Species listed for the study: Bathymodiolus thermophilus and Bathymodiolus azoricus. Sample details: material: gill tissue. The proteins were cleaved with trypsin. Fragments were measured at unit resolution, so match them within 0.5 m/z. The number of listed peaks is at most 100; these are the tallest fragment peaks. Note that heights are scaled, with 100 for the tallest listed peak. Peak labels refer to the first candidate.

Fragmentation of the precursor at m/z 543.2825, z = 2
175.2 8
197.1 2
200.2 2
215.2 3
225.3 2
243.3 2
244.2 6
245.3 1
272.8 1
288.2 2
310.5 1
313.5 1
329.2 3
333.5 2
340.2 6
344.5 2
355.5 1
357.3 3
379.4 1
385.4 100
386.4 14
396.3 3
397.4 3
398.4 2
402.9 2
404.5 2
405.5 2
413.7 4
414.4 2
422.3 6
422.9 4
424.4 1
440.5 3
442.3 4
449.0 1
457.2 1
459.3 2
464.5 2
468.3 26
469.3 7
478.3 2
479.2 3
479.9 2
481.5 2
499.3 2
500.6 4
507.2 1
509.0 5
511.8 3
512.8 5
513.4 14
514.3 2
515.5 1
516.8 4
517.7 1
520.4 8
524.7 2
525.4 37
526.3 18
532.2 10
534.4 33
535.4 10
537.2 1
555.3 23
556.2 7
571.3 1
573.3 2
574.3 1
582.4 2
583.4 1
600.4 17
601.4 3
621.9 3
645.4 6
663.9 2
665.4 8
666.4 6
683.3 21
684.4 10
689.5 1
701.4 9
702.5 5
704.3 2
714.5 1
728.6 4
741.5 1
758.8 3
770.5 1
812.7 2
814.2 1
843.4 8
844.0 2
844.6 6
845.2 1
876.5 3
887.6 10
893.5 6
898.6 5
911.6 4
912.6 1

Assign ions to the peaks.
175.2 -> y1 +R; 288.2 -> y2 +L; 385.4 -> y3 +P; 513.4 -> y4 +Q; 600.4 -> y5 +S; 573.3 -> b5; 701.4 -> b6 +Q; 911.6 -> b8 +PL; 340.2 -> b3-H2O; 468.3 -> b4-H2O; 555.3 -> b5-H2O; 683.3 -> b6-H2O; 893.5 -> b8-H2O; 215.2 -> a2; 534.4 -> p-H2O++; 386.4 -> y3 isotope; 514.3 -> y4 isotope; 601.4 -> y5 isotope; 702.5 -> b6 isotope; 912.6 -> b8 isotope

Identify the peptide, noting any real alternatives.
EIDQSQPLR
Estimated probability: 99%

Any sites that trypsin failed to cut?
No.

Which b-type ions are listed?
b5, b6 and b8.